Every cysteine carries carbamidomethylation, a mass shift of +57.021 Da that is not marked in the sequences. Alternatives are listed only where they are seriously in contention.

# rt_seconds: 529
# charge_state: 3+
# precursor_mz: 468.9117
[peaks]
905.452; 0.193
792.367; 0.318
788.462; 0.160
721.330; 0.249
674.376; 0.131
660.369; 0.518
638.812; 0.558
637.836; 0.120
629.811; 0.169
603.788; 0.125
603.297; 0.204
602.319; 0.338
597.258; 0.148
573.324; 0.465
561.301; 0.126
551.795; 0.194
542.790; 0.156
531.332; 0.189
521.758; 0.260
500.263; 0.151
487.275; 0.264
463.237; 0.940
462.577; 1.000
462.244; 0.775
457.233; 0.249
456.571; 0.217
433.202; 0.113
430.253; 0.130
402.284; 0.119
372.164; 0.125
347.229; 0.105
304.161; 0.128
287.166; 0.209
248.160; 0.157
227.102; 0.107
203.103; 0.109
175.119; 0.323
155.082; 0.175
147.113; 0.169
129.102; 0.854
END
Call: KESKEETPEVTK [99%]
Molecular formula: C59H101N15O24
Precursor mass error: -0.8 ppm
Intensity explained: 37%
Bond coverage: 7 of 11
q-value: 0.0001
From protein: Microtubule-associated protein 1B (Map1b, P14873)
Protein's organism: Mus musculus
Peak labels: 129.102 y1-H2O, 147.113 y1, 248.160 y2, 287.166 y5++, 347.229 y3, 463.237 precursor-NH3+++, 573.324 y5, 602.319 b5, 629.811 b11++, 638.812 y11++, 674.376 y6

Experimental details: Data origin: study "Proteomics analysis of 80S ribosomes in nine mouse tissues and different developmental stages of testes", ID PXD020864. Species sampled: Mus musculus. The sample: material: brain; time: adult; extract: 80S ribosome (monosome) proteins. Cleaved with trypsin. MS2 spectra: HCD, acquired on Orbitrap Fusion Lumos.